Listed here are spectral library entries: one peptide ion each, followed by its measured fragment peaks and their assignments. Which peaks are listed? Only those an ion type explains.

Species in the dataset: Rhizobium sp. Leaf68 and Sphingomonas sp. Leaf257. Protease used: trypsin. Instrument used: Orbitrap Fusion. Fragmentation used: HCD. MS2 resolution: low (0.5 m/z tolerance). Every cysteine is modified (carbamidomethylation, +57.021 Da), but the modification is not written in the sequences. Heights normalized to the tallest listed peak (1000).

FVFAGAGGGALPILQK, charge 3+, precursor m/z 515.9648
-----
120.1[319] "immonium F"
129.1[96] "y1-H2O"
147.0[159] "y1"
219.1[223] "a2"
247.0[108] "b2"
257.2[107] "y2-H2O"
275.1[103] "y2"
299.8[434] "y5^2"
371.3[84] "y3-NH3"
388.3[221] "y3"
418.2[83] "b10^2"
501.3[100] "y4"
522.2[53] "b5"
593.4[65] "b6"
598.4[1000] "y5"
599.5[224] "y5 M+1"
707.4[57] "b8"
711.5[226] "y6"
764.4[121] "b9"
835.4[117] "b10"
-----
ID confidence: 0.99

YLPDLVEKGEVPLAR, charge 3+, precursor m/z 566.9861
-----
136.1[548] "immonium Y"
175.1[163] "y1"
228.8[150] "y4^2"
249.2[597] "a2"
277.1[93] "b2"
435.3[59] "y8^2"
456.3[347] "y4"
457.2[64] "y4 M+1"
475.1[320] "y13^3"
508.3[98] "b9^2"
549.3[118] "y10^2"
555.4[127] "y5"
606.0[307] "y11^2"
622.8[83] "b11^2"
663.5[185] "y12^2"
712.2[1000] "y13^2"
741.5[372] "y7"
742.4[145] "y7 M+1"
768.6[51] "y14^2"
869.5[162] "y8"
870.5[87] "y8 M+1"
998.6[195] "y9"
999.6[95] "y9 M+1"
-----
ID confidence: 0.99